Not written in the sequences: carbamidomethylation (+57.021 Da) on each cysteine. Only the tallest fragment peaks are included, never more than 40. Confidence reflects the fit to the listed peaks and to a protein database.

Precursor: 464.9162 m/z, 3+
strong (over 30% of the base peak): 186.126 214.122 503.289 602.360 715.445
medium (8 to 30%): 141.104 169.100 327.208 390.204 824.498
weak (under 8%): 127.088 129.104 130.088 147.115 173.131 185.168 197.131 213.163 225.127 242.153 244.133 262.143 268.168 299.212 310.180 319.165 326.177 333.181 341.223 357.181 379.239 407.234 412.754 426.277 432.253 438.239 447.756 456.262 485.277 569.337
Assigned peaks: 225.127 -> b2-H2O, 438.239 -> y8++
First choice: ELQFAADKLSDR
Confidence: 60%
Competing matches: IVNSNSENKIM(+15.99)K (prob. 10%)

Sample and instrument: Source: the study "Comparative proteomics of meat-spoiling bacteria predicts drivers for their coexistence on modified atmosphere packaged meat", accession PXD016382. Sample details: material: bacterial cells; medium: meat simulation medium; time: exponential growth phase. Peptides were produced with trypsin as the protease. Instrument and fragmentation method: Q Exactive HF-X, HCD.